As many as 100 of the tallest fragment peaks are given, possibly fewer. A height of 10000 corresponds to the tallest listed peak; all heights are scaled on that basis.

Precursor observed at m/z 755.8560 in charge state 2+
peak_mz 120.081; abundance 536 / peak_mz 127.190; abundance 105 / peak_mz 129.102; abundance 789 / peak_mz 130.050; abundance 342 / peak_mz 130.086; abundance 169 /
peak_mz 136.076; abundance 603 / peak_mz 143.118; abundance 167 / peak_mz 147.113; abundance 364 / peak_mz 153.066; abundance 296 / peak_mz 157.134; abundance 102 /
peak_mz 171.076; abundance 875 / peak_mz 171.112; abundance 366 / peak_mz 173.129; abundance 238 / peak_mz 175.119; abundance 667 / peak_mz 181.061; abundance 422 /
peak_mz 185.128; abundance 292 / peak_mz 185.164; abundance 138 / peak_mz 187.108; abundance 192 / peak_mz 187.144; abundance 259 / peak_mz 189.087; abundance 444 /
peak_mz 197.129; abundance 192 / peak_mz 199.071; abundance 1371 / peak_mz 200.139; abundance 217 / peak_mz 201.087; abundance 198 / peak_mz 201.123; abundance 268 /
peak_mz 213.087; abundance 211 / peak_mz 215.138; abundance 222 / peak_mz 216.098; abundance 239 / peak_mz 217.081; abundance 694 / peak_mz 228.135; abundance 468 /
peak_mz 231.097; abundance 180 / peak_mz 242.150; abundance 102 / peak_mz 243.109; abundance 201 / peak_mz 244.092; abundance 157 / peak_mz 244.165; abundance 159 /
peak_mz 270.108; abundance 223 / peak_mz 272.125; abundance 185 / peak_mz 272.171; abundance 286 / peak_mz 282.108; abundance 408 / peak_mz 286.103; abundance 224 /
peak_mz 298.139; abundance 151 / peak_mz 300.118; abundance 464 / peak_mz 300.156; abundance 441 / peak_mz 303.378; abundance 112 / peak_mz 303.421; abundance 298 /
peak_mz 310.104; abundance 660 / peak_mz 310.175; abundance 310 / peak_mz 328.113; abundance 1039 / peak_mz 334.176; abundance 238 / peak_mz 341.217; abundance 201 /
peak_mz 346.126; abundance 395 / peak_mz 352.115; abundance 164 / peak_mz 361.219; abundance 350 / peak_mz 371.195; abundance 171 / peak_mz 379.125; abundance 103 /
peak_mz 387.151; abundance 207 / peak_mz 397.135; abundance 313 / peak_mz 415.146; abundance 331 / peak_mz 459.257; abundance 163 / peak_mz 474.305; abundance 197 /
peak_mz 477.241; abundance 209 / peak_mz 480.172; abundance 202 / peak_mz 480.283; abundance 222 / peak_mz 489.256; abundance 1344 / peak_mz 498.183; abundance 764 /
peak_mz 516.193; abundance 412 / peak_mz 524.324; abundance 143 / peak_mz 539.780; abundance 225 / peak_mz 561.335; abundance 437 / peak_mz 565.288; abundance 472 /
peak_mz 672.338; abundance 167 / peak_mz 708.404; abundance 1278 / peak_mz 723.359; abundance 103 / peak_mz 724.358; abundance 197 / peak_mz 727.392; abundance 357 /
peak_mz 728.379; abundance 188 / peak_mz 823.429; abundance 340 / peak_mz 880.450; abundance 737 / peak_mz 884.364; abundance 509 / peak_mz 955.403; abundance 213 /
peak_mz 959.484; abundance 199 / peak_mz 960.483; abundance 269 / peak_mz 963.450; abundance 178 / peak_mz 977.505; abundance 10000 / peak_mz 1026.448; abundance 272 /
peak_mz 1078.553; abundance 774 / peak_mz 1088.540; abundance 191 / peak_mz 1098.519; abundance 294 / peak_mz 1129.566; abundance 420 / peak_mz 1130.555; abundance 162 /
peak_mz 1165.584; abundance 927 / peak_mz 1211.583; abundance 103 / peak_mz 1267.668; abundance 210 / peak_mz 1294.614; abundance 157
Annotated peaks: y1 +R 175.119, y3 +SV 361.219, y4 +L 474.305, y5 +S 561.335, y6 +F 708.404, y7 +D 823.429, y8 +G 880.450, y9 +P 977.505, y9^2+ 489.256, y10 +T 1078.553, y10^2+ 539.780, y11 +S 1165.584, b2 +ES 217.081, b3 +E 346.126, y9-NH3 960.483, b2-H2O 199.071, b3-H2O 328.113, b4-H2O 415.146, b5-H2O 516.193, a2 189.087, int. SL-CO 173.129, int. SV 187.108, int. SL 201.123, int. PGD 270.108, imm F 120.081
Putative IDs:
1. ESESTPGDFSLSVR	0.99
Explained intensity: 56% | Backbone bonds with an ion: 11 of 13 | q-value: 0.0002 | Neutral mass: 1509.697 Da

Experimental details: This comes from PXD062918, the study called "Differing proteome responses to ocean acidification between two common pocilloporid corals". Source species: Stylophora pistillata. Experimental condition: material: whole body tissue; treatment: seawater pCO2 ~480 ppm (control); time: 62 days; medium: seawater at 28 C; method: Q Exactive HF, label-free. The peptides come from proteins digested with trypsin. The spectra were recorded with HCD fragmentation.